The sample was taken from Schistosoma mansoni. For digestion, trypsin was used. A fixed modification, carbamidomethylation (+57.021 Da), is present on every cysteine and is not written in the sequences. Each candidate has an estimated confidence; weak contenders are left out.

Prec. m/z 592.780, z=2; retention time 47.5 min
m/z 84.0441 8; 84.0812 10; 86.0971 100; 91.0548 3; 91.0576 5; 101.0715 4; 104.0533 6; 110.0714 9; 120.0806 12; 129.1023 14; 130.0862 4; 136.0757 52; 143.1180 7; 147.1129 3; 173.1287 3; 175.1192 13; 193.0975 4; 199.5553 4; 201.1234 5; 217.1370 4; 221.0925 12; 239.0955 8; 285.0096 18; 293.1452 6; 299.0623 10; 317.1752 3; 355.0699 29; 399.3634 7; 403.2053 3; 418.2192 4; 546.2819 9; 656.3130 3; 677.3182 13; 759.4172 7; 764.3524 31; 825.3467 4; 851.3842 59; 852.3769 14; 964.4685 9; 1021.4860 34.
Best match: YGISSMQGWR
ID confidence: 99%
Modified residues: none; Elemental formula: C52H77N15O15S; Calculated monoisotopic mass: 1183.5444 Da; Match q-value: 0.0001; Order not fixed by the main ion series: G8-W9
Fragment ions:
* 84.0441 = Q-NH3 immonium
* 86.0971 = L/I immonium
* 101.0715 = Q immonium
* 104.0533 = M immonium
* 136.0757 = Y immonium
* 173.1287 = internal IS-CO
* 175.1192 = y1
* 193.0975 = a2
* 201.1234 = internal IS
* 221.0925 = b2
* 418.2192 = y3
* 546.2819 = y4
* 677.3182 = y5
* 764.3524 = y6
* 851.3842 = y7
* 964.4685 = y8
* 1021.4860 = y9